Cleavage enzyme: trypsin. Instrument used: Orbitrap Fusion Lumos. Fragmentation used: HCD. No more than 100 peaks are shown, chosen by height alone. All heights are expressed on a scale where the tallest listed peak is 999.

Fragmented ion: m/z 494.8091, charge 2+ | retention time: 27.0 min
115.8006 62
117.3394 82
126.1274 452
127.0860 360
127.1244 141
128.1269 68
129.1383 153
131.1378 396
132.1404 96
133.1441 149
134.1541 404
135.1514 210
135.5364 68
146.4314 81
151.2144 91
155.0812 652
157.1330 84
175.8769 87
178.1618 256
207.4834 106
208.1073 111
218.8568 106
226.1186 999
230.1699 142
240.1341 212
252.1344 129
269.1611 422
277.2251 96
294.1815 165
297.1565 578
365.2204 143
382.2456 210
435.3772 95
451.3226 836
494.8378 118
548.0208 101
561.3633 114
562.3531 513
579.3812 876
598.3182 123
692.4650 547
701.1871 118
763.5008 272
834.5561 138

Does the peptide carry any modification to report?
Yes, the peptide is modified: a TMTpro tag on K7.

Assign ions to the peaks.
y1 +K[+304.2071] at 451.3226, y2 +Q at 579.3812, y3 +I at 692.4650, y4 +A at 763.5008, b2 +GP at 155.0812, b3 +A at 226.1186, b4 +A at 297.1565, y2-NH3 at 562.3531, b3-H2O at 208.1073, a4 at 269.1611, internal-PAA at 240.1341, tag reporter at 126.1274, tag reporter at 127.1244, tag reporter at 128.1269, tag reporter at 129.1383, tag reporter at 131.1378, tag reporter at 132.1404, tag reporter at 133.1441, tag reporter at 134.1541, tag reporter at 135.1514

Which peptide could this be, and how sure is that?
- GPAAIQK[+304.2071]: 0.98

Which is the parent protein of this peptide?
Keratin, type I cytoskeletal 9 (KRT9, P35527), residues 193 to 199.

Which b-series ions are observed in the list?
b2, b3 and b4.